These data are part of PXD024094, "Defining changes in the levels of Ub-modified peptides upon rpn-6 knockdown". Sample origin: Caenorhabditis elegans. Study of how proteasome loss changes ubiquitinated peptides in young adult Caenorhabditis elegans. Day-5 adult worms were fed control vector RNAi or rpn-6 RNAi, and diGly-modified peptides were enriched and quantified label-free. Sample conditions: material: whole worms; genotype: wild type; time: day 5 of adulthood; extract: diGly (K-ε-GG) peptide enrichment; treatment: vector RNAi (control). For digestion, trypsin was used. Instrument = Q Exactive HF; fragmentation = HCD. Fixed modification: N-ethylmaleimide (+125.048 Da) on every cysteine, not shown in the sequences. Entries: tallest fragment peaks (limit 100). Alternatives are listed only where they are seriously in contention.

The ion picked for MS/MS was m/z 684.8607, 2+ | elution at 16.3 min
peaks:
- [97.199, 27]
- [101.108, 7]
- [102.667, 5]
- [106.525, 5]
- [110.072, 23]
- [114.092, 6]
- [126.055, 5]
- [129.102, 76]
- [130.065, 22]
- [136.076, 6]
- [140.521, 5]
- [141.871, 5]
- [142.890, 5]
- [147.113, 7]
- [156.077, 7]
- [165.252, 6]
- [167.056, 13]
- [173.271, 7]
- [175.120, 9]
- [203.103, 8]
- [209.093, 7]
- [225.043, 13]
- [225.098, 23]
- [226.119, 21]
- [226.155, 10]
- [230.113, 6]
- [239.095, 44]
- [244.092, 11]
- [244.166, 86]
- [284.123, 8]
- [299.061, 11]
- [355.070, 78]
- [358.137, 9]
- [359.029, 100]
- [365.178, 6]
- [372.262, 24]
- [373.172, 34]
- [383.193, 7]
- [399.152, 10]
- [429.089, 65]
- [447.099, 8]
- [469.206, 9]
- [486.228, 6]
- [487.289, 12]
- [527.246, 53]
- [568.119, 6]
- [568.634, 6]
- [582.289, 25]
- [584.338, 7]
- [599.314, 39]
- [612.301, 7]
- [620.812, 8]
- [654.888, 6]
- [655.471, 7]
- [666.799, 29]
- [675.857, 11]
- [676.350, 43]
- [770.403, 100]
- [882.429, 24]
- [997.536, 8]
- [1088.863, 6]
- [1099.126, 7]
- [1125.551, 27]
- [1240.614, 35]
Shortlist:
  KNENLPADDKPK 99%
Species: Caenorhabditis elegans; Measured neutral mass: 1367.707 Da; Specificity: one end was not made by the enzyme; Stretches of unproven order: N2-E3, P6-D8
Explained peaks: 101.108 a1; 129.102 y1-H2O; 147.113 y1; 226.119 b2-NH3; 226.155 y2-H2O; 244.166 y2; 284.123 int PAD; 358.137 int NEN; 372.262 y3; 399.152 int PADD; 469.206 b4-NH3; 486.228 b4; 487.289 y4; 527.246 int PADDK; 582.289 b5-NH3; 599.314 b5; 612.301 y11-NH3(2+); 620.812 y11(2+); 675.857 precursor-H2O(2+); 676.350 precursor-NH3(2+); 770.403 y7; 882.429 b8; 997.536 y9; 1125.551 b10; 1240.614 y11